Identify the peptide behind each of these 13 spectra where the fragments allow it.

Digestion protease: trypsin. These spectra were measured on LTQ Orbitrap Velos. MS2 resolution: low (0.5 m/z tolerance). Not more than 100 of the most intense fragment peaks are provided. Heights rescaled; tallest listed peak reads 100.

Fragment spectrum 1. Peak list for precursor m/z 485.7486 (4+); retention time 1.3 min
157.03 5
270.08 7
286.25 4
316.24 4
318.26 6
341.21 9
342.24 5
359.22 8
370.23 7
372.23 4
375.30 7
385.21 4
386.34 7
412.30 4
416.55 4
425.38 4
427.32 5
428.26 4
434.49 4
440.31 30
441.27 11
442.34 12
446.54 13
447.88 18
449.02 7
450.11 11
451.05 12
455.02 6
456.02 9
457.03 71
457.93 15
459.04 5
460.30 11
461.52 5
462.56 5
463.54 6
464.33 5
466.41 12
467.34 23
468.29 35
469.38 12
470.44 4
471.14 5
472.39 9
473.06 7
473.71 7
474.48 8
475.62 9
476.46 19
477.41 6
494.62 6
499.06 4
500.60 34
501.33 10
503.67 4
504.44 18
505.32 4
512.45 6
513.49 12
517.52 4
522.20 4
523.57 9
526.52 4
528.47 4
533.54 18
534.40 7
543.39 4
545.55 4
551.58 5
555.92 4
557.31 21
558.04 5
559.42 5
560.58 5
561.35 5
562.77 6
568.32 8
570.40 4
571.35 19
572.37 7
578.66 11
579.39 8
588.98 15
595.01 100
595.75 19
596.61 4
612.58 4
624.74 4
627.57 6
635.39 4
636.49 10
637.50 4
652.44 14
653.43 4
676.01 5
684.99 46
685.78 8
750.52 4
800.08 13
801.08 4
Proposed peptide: GVLAVMPDMDKFPYTVR picked at isotope +1
Confidence in the match: 99%
Residues whose order the peaks leave open: G1-V2, L3-A4, K11-F12, P13-Y14, T15-R17
Fragment annotation: 341.21 -> b4, 375.30 -> y3, 440.31 -> b5, 441.27 -> b5+i, 456.02 -> y7^2, 457.03 -> y11^3, 500.60 -> y12^3, 513.49 -> y8^2, 571.35 -> b6, 572.37 -> b6+i, 578.66 -> y9^2, 595.01 -> y15^3, 635.39 -> y5, 636.49 -> y10^2, 684.99 -> y11^2, 800.08 -> y13^2

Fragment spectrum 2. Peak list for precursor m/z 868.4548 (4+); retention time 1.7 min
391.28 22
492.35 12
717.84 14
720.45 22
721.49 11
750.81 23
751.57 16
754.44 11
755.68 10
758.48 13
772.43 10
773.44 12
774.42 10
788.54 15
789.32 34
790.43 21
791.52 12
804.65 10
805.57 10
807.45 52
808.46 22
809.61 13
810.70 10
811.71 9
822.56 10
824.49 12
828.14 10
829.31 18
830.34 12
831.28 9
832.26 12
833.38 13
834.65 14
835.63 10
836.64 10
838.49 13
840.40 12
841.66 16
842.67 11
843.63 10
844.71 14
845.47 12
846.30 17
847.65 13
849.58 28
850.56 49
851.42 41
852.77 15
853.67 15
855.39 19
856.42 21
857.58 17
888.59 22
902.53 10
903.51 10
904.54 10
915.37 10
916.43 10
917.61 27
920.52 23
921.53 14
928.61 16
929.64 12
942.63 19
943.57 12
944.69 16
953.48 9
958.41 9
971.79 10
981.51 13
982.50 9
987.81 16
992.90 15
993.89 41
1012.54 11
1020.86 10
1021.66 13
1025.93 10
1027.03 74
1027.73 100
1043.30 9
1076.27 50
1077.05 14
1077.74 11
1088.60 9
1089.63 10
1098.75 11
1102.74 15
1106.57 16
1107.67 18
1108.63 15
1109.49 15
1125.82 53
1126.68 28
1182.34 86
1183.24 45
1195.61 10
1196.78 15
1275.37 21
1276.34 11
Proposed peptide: ASFALQGAHLLSWKPVGEEEVLWLSNNTPFK picked at isotope +2
Confidence in the match: 98%
Residues whose order the peaks leave open: A1-S12, W13-P15, V16-E20, P29-K31
Fragment annotation: 391.28 -> y3, 492.35 -> y4, 720.45 -> y6, 721.49 -> y6+i, 789.32 -> y13^2 or y7-H2O, 804.65 -> b15^2, 807.45 -> y7, 808.46 -> y7+i, 850.56 -> b23^3, 920.52 -> y8, 921.53 -> y8+i, 1027.03 -> b28^3, 1076.27 -> b20^2, 1106.57 -> y9, 1125.82 -> b21^2, 1182.34 -> b22^2, 1196.78 -> b12, 1275.37 -> b23^2

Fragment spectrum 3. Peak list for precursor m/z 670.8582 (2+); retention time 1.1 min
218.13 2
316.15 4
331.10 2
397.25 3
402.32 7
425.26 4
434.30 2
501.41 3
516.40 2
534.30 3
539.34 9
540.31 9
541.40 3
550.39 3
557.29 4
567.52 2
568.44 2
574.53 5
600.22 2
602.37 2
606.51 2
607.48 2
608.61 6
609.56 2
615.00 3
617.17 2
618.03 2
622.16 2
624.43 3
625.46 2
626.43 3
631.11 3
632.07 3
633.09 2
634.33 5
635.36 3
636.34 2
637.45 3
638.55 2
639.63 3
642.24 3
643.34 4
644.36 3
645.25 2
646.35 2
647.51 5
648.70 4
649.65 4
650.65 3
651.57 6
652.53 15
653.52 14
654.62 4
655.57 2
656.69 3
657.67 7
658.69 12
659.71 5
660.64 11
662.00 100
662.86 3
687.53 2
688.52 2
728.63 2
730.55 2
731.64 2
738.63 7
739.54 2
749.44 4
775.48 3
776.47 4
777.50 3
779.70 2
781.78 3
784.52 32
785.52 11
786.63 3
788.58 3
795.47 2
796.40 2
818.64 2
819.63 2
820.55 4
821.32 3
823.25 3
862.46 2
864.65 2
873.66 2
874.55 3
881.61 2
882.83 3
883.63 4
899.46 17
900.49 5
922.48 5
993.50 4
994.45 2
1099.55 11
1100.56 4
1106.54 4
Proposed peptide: QLGE(+14.02)DPWVAIAK
Confidence in the match: 90%
Residues whose order the peaks leave open: Q1-L2, G3-E4, P6-W7, A11-K12
Fragment annotation: 218.13 -> y2, 331.10 -> y3, 402.32 -> y4, 425.26 -> b4-NH3, 501.41 -> y5, 539.34 -> b5-H2O, 557.29 -> b5, 662.00 -> precursor-H2O^2, 784.52 -> y7, 785.52 -> y7+i, 899.46 -> y8, 900.49 -> y8+i, 922.48 -> b8-NH3, 993.50 -> b9-NH3, 994.45 -> b9-NH3+i, 1099.55 -> y10, 1100.56 -> y10+i, 1106.54 -> b10-NH3

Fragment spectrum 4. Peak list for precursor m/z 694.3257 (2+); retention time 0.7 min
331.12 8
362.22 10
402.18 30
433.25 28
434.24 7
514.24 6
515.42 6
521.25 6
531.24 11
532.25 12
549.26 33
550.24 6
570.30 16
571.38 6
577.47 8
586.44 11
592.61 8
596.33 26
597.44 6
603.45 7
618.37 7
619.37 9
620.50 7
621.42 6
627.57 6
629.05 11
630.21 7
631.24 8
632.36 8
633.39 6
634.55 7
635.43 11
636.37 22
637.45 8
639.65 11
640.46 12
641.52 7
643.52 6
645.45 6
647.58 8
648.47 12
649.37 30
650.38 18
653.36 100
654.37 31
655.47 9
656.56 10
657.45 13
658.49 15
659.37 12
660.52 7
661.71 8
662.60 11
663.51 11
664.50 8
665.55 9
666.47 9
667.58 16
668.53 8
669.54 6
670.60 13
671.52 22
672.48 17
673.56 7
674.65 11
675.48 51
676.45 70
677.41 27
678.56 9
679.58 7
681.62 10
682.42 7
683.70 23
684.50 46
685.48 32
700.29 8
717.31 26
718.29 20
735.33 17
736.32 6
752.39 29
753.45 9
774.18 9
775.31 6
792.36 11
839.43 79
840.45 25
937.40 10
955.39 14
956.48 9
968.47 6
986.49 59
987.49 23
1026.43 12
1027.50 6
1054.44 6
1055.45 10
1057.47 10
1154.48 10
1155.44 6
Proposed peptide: DTNAFSVGYAQSK
Confidence in the match: 99%
Residues whose order the peaks leave open: D1-T2, S12-K13
Fragment annotation: 331.12 -> b3, 362.22 -> y3, 402.18 -> b4, 433.25 -> y4, 434.24 -> y4+i, 521.25 -> a5, 531.24 -> b5-H2O, 532.25 -> b5-NH3, 549.26 -> b5, 550.24 -> b5+i, 586.44 -> y11^2, 596.33 -> y5, 597.44 -> y5+i, 618.37 -> b6-H2O, 653.36 -> y6, 654.37 -> y6+i, 717.31 -> b7-H2O, 735.33 -> b7, 736.32 -> b7+i, 752.39 -> y7, 753.45 -> y7+i, 792.36 -> b8, 839.43 -> y8, 840.45 -> y8+i, 937.40 -> b9-H2O, 955.39 -> b9, 956.48 -> b9+i, 968.47 -> y9-H2O, 986.49 -> y9, 987.49 -> y9+i, 1026.43 -> b10, 1027.50 -> b10+i, 1057.47 -> y10, 1154.48 -> b11, 1155.44 -> b11+i

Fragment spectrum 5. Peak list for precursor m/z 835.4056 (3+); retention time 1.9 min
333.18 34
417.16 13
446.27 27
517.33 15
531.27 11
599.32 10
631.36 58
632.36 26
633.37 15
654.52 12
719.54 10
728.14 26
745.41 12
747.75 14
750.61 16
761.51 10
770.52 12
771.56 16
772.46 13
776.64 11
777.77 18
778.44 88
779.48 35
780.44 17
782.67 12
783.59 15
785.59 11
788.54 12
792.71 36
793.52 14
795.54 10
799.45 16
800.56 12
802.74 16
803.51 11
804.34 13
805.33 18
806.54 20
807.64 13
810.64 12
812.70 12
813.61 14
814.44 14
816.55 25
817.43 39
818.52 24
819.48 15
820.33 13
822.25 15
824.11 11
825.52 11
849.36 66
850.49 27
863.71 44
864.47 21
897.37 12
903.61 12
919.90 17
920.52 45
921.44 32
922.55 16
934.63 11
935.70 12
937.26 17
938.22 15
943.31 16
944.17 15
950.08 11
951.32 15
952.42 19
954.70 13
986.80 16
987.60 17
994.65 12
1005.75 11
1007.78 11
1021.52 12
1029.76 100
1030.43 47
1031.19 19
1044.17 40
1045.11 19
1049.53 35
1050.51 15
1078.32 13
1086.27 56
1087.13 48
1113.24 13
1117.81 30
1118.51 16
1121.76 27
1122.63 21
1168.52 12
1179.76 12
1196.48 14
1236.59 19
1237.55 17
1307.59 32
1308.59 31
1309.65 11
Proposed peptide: GVLFNSGEFDGLAFEAAFNAIADK picked at isotope +1
Confidence in the match: 60%
Runners-up: GVLFN(+0.98)SGEFDGLAFEAAFNAIADK (20%); none of these (20%)
Either deamidation, or the instrument picked a heavier isotope.
Fragment annotation under the best match: 333.18 -> y3, 417.16 -> b4, 446.27 -> y4, 517.33 -> y5, 531.27 -> b5, 631.36 -> y6, 632.36 -> y6+i, 654.52 -> b13^2, 719.54 -> y14^2, 728.14 -> b14^2, 778.44 -> y7, 779.48 -> y7+i, 792.71 -> b15^2, 804.34 -> b8, 849.36 -> y8, 863.71 -> b17^2, 920.52 -> y9, 921.44 -> y9+i, 1029.76 -> b20^2, 1044.17 -> y20^2, 1049.53 -> y10, 1050.51 -> y10+i, 1086.27 -> b21^2, 1117.81 -> y21^2, 1121.76 -> b22^2, 1236.59 -> b12, 1237.55 -> b12+i, 1307.59 -> b13, 1308.59 -> b13+i

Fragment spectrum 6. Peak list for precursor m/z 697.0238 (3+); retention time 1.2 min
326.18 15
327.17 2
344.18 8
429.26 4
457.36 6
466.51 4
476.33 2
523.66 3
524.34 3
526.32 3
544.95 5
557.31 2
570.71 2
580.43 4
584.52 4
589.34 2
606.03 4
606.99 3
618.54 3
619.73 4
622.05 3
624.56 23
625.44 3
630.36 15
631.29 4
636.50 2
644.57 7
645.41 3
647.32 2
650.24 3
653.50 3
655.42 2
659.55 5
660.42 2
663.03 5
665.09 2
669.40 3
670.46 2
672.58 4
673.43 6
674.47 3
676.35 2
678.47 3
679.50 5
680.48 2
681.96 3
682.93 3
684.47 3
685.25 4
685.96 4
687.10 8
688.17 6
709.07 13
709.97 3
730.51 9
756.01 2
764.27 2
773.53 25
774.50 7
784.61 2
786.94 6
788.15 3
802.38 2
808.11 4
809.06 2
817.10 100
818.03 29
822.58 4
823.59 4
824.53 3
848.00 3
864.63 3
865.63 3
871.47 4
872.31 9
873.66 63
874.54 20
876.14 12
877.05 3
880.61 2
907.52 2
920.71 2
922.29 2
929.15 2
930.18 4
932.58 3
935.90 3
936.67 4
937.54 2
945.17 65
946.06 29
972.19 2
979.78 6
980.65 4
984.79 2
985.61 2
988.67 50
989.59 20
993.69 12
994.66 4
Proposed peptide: ISE(+14.02)LSEEQIDTLRDEVAK
Confidence in the match: 90%
Residues whose order the peaks leave open: Q8-T11, L12-K18
Fragment annotation: 326.18 -> b3-H2O, 344.18 -> b3, 457.36 -> b4, 630.36 -> b11^2, 673.43 -> b6, 674.47 -> b6+i, 709.07 -> y12^2, 773.53 -> y13^2, 802.38 -> b7, 817.10 -> y14^2, 873.66 -> y15^2, 945.17 -> y16^2, 988.67 -> y17^2

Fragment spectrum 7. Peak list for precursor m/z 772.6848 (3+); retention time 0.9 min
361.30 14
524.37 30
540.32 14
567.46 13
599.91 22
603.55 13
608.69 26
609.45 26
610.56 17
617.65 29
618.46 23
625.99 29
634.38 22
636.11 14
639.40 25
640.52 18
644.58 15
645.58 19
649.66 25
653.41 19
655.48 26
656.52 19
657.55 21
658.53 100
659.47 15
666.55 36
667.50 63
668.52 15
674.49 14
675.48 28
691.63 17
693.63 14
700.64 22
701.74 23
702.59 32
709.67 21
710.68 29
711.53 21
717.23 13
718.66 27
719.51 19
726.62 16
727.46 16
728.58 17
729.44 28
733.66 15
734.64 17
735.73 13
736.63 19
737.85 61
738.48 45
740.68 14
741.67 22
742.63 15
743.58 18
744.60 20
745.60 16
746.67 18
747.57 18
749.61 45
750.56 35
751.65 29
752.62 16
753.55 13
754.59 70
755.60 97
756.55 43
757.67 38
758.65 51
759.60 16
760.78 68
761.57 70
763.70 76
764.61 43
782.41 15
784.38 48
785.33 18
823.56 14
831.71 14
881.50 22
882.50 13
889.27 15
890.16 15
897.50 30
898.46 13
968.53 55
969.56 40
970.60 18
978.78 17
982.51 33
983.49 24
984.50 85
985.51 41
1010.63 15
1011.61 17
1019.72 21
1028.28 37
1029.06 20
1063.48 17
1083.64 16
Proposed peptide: FASTHTDSSAQTVSLEDYISR picked at isotope +1
Confidence in the match: 50%
Runners-up: FASTHTDSSAQ(+0.98)TVSLEDYISR (40%)
Either deamidation, or the instrument picked a heavier isotope.
Fragment annotation under the best match: 567.46 -> b11^2, 653.41 -> y5, 667.50 -> b13^2, 691.63 -> y12^2, 782.41 -> y6, 982.51 -> y8, 983.49 -> y8+i

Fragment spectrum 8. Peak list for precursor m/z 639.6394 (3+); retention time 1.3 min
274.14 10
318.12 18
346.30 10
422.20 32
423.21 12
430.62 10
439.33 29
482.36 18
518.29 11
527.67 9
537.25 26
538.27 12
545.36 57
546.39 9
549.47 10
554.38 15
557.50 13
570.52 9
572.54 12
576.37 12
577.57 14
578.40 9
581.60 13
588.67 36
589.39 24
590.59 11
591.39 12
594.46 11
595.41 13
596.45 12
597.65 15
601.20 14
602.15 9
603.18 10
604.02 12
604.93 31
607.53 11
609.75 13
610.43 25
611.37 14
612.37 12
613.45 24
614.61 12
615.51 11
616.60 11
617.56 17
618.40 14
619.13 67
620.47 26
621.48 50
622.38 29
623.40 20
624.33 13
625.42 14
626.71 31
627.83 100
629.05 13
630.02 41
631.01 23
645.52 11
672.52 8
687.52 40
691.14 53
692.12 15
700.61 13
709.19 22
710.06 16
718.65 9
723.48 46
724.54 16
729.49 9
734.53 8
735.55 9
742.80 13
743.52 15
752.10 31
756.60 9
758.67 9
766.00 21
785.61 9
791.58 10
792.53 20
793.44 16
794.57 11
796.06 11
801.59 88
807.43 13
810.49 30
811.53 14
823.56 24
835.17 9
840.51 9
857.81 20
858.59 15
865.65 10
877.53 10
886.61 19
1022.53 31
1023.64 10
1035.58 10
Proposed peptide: APSLLQLSPDWATN(+0.98)SC(+57.02)R
Confidence in the match: 95%
Residues whose order the peaks leave open: A1-L5, P9-D10, A12-T13, S15-R17
Fragment annotation: 318.12 -> y2-NH3, 422.20 -> y3, 423.21 -> y3+i, 482.36 -> b5, 537.25 -> y4, 538.27 -> y4+i, 554.38 -> y9^2, 604.93 -> b11^2, 610.43 -> b6, 691.14 -> b13^2, 723.48 -> b7, 724.54 -> b7+i, 810.49 -> b8, 811.53 -> b8+i, 1022.53 -> b10, 1023.64 -> b10+i

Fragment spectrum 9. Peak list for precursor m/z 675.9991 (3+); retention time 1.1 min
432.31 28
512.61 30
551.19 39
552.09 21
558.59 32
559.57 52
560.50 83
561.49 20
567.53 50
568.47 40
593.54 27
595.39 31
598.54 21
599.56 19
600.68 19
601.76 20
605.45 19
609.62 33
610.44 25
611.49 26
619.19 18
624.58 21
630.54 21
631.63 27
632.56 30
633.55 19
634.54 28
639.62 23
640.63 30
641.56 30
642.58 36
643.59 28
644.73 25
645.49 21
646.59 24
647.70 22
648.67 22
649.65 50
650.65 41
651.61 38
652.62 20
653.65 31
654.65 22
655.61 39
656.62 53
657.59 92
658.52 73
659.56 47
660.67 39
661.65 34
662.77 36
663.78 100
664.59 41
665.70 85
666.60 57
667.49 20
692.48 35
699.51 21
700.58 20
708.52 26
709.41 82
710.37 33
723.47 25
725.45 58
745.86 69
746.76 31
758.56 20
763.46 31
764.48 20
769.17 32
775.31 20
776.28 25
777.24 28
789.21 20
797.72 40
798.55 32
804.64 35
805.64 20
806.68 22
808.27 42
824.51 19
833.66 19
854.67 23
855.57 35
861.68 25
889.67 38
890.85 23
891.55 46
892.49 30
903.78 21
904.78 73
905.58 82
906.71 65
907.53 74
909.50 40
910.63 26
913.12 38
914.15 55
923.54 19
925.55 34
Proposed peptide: AKP(+15.99)GQDFFPLTVNYQER
Confidence in the match: 55%
Runners-up: none of these (45%)
Fragment annotation: 432.31 -> y3, 559.57 -> b10^2, 560.50 -> y9^2, 595.39 -> y4, 709.41 -> y5, 710.37 -> y5+i, 808.27 -> y6, 907.53 -> b8, 909.50 -> y7, 910.63 -> y7+i, 914.15 -> y15^2

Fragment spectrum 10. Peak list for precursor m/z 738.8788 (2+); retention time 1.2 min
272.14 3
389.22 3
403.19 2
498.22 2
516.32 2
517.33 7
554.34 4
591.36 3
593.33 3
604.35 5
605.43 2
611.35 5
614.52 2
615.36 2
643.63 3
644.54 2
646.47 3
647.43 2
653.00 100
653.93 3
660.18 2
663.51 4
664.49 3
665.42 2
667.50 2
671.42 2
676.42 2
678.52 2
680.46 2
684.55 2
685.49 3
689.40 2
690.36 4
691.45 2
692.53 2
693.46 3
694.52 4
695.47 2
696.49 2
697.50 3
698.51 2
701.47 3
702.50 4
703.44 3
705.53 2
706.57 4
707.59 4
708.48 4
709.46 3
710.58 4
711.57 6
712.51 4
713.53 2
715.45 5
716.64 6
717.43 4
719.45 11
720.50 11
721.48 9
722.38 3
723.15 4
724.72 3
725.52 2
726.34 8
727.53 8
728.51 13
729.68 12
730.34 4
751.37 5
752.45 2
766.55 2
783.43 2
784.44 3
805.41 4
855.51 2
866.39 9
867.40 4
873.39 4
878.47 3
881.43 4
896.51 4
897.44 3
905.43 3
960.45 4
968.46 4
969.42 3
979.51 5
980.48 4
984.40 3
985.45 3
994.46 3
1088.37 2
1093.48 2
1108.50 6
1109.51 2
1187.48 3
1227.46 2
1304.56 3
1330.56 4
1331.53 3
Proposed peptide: ATPVELDFSQVE(+14.02)K
Confidence in the match: 90%
Residues whose order the peaks leave open: A1-T2, P3-V4
Fragment annotation: 272.14 -> y2-H2O, 389.22 -> y3, 498.22 -> b5, 517.33 -> y4, 593.33 -> b6-H2O, 604.35 -> y5, 605.43 -> y5+i, 611.35 -> b6, 653.00 -> y11^2, 726.34 -> b7, 751.37 -> y6, 752.45 -> y6+i, 866.39 -> y7, 867.40 -> y7+i, 873.39 -> b8, 960.45 -> b9, 979.51 -> y8, 980.48 -> y8+i, 1108.50 -> y9, 1109.51 -> y9+i, 1187.48 -> b11, 1304.56 -> y11, 1330.56 -> b12, 1331.53 -> b12+i

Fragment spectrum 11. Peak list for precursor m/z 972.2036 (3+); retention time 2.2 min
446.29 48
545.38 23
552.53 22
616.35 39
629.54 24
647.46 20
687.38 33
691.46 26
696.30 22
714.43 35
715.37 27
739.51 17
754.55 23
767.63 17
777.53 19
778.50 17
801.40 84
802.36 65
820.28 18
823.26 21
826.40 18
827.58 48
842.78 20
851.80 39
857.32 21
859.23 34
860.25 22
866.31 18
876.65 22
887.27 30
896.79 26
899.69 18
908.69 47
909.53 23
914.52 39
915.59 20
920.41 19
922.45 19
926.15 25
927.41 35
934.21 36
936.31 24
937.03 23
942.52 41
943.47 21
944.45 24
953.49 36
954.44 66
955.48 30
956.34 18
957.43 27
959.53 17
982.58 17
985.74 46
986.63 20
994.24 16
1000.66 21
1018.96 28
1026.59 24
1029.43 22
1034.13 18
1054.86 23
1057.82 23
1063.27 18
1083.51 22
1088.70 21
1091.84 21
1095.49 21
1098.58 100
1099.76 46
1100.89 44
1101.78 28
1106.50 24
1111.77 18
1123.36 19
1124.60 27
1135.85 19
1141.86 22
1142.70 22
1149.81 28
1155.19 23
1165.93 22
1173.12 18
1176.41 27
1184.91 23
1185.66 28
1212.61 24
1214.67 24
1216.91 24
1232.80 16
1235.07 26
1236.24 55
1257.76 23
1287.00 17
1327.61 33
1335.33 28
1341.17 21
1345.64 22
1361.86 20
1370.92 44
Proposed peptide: ISEITAVINSIAFQTNILALNAAVEAAR picked at isotope +1
Confidence in the match: 80%
Runners-up: ISEITAVIN(+0.98)SIAFQTNILALNAAVEAAR (15%)
Either deamidation, or the instrument picked a heavier isotope.
Fragment annotation under the best match: 446.29 -> y4, 545.38 -> y5, 616.35 -> y6, 687.38 -> y7, 714.43 -> b7, 801.40 -> y8, 827.58 -> b8, 851.80 -> y16^2 or b16^2, 887.27 -> y17^2, 908.69 -> b17^2, 914.52 -> y9, 915.59 -> y9+i, 985.74 -> y10, 986.63 -> y10+i, 1098.58 -> y11, 1099.76 -> y11+i, 1124.60 -> b11-NH3, 1149.81 -> b22^2, 1212.61 -> b12, 1236.24 -> y24^2

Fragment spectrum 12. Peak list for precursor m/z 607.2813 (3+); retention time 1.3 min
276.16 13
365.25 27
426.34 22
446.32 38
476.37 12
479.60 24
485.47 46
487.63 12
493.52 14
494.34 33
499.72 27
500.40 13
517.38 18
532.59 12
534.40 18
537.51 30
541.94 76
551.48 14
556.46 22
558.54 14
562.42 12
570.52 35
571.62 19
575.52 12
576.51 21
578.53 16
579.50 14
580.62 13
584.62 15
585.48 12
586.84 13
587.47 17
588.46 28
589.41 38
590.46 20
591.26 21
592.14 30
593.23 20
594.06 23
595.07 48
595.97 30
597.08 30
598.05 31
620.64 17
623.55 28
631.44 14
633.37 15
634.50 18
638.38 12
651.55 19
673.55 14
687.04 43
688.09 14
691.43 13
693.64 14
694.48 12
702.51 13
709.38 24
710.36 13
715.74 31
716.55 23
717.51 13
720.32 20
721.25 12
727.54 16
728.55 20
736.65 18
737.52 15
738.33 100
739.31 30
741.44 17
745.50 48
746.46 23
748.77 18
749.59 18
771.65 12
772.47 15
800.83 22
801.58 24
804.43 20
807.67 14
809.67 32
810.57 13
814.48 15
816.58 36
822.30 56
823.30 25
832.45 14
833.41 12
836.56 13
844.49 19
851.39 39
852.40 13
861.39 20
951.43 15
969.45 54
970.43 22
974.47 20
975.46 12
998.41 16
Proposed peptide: TSASQYALFLEDEW(+3.99)R
Confidence in the match: 90%
Residues whose order the peaks leave open: T1-S2, A3-Q5, E11-D12, W14-R15
Fragment annotation: 365.25 -> y2, 485.47 -> b9^2, 494.34 -> y3, 499.72 -> y7^2, 541.94 -> b10^2, 556.46 -> y8^2, 591.26 -> y4-H2O, 638.38 -> b6, 673.55 -> y10^2, 709.38 -> b7, 710.36 -> b7+i, 720.32 -> y5-H2O, 728.55 -> b13^2 or y11-H2O^2, 738.33 -> y5, 739.31 -> y5+i, 816.58 -> y13^2, 822.30 -> b8, 823.30 -> b8+i, 851.39 -> y6, 852.40 -> y6+i, 969.45 -> b9, 970.43 -> b9+i, 998.41 -> y7

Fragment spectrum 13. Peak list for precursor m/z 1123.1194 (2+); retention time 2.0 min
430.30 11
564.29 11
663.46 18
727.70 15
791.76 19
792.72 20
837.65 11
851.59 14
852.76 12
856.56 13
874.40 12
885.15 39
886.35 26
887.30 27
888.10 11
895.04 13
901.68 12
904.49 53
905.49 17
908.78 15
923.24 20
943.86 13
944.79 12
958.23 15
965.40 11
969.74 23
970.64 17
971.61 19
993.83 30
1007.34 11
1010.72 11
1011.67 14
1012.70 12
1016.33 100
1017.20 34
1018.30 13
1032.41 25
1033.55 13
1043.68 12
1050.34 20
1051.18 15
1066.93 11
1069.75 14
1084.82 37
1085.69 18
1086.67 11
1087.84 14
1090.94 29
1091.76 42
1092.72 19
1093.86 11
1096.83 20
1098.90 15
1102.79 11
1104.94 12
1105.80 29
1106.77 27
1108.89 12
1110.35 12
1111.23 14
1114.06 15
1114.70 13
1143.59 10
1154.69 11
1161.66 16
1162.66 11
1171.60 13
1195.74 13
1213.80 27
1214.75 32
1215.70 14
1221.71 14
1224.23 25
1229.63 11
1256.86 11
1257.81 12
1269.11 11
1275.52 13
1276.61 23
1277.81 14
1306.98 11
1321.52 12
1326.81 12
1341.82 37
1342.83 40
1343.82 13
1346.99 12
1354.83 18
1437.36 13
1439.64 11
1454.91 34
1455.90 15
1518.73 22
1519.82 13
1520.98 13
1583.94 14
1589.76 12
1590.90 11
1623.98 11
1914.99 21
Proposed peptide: VDFDADKLKEN(+0.98)LEALLVALK
Confidence in the match: 98%
Residues whose order the peaks leave open: V1-D2, F3-D4, A5-K7, L19-K20
Fragment annotation: 430.30 -> y4, 856.56 -> y8, 885.15 -> y16^2, 904.49 -> b8, 905.49 -> b8+i, 969.74 -> y9, 970.64 -> y9+i, 993.83 -> b18^2, 1016.33 -> y18^2, 1032.41 -> b9, 1033.55 -> b9+i, 1084.82 -> y10, 1085.69 -> y10+i, 1114.06 -> precursor-H2O^2, 1143.59 -> b10-H2O, 1161.66 -> b10, 1162.66 -> b10+i, 1195.74 -> y11-H2O, 1213.80 -> y11, 1276.61 -> b11, 1341.82 -> y12, 1454.91 -> y13, 1455.90 -> y13+i, 1518.73 -> b13, 1519.82 -> b13+i, 1589.76 -> b14, 1590.90 -> b14+i, 1914.99 -> b17